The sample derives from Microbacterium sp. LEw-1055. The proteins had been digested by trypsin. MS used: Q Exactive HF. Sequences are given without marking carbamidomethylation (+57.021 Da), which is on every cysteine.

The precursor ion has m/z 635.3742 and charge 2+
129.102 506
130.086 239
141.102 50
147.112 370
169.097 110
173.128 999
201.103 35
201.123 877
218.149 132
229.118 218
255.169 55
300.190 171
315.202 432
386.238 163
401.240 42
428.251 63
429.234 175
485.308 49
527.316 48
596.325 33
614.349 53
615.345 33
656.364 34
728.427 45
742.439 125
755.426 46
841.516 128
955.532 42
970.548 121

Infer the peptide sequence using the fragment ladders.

Converting the precursor at m/z 635.3742 (2+) to neutral mass gives 1268.734 Da.

Series: y; read from: C-terminus; start: water plus a proton (19.018):
y1 147.112: +128.094 = K
y2 218.149: +71.037 = A
y3 315.202: +97.053 = P
y4 386.238: +71.036 = A
y5 485.308: +99.070 = V
y6 614.349: +129.041 = E
y7 742.439: +128.090 = K
y8 841.516: +99.077 = V
y9 970.548: +129.032 = E
The whole peptide (MH+) lies 299.19 above the last y ion, matching a gap, not read here

b ladder as read from the N-terminus, with a proton (1.007) as the base:
b2 201.123: +200.116 = possibly L/I + S, or T + V (order not shown)
b3 300.190: +99.067 = V
b4 429.234: +129.044 = E
b? 955.532: +526.298 = a gap, not read here
Gap between the last b ion and the whole peptide (MH+, less water): 296.20 = a gap, not read here

Result: (200.116 Da)VEVKEVAPAK, incomplete where a mass is shown.

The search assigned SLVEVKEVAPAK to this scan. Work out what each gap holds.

200.116: SL, 200.116 by calculation
Calculated mass 1268.734 Da; observed 1268.734 Da.

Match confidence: 99%
Peak annotations: 129.102: y(1)-H2O | 130.086: y(1)-NH3 | 141.102: int AP-CO | 147.112: y(1) | 169.097: int AP | 173.128: a(2) | 201.123: b(2) | 218.149: y(2) | 229.118: int VE | 300.190: b(3) | 315.202: y(3) | 386.238: y(4) | 401.240: a(4) | 428.251: int KEVA | 429.234: b(4) | 485.308: y(5) | 614.349: y(6) | 742.439: y(7) | 841.516: y(8) | 955.532: b(9) | 970.548: y(9)